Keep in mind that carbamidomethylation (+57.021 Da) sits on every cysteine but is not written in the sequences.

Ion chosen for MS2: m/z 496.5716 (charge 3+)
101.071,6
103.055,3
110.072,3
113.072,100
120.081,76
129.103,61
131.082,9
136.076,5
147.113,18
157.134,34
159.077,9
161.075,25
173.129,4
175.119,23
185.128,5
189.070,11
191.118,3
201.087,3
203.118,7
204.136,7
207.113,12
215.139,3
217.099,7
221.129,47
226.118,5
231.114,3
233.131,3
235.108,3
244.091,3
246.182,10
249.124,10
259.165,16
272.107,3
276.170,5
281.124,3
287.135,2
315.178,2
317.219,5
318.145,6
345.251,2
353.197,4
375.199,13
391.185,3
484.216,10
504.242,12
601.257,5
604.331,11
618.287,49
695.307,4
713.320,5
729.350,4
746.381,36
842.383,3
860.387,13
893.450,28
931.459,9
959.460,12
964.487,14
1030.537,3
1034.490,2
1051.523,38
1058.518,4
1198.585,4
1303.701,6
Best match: GMTFSAFKNEAER, probability 0.99
Chemical formula: C64H98N18O21S
Monoisotopic mass: 1486.6875 Da
Mass error: +3.7 ppm
Intensity explained: 54%
Measured neutral mass: 1486.693 Da
Peak annotations:
101.071,6 "unknown"
103.055,3 "unknown"
110.072,3 "unknown"
113.072,100 "unknown"
120.081,76 "imm F"
129.103,61 "unknown"
131.082,9 "internal-SA-CO"
136.076,5 "unknown"
147.113,18 "unknown"
157.134,34 "unknown"
159.077,9 "internal-SA"
161.075,25 "a2"
173.129,4 "unknown"
175.119,23 "y1"
185.128,5 "unknown"
189.070,11 "b2"
191.118,3 "unknown"
201.087,3 "internal-EA"
203.118,7 "unknown"
204.136,7 "unknown"
207.113,12 "internal-FS-CO"
215.139,3 "unknown"
217.099,7 "internal-FS-H2O"
221.129,47 "internal-TF-CO"
226.118,5 "unknown"
231.114,3 "internal-TF-H2O"
233.131,3 "unknown"
235.108,3 "internal-FS"
244.091,3 "internal-NE"
246.182,10 "unknown"
249.124,10 "internal-TF"
259.165,16 "unknown"
272.107,3 "b3-H2O"
276.170,5 "internal-FK"
281.124,3 "unknown"
287.135,2 "y2-NH3"
315.178,2 "unknown"
317.219,5 "unknown"
318.145,6 "unknown"
345.251,2 "unknown"
353.197,4 "unknown"
375.199,13 "y3"
391.185,3 "unknown"
484.216,10 "unknown"
504.242,12 "y4"
601.257,5 "y5-NH3"
604.331,11 "unknown"
618.287,49 "y5"
695.307,4 "unknown"
713.320,5 "unknown"
729.350,4 "y6-NH3"
746.381,36 "y6"
842.383,3 "unknown"
860.387,13 "unknown"
893.450,28 "y7"
931.459,9 "unknown"
959.460,12 "unknown"
964.487,14 "y8"
1030.537,3 "unknown"
1034.490,2 "y9-NH3"
1051.523,38 "y9"
1058.518,4 "unknown"
1198.585,4 "y10"
1303.701,6 "unknown"

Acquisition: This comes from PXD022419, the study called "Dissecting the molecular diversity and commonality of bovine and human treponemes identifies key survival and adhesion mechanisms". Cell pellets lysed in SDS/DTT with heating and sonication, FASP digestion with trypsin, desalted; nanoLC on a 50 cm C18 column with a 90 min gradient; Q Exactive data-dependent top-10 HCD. Recorded for this sample: material: cell pellet. The proteins underwent trypsin digestion. Acquisition was done on Q Exactive.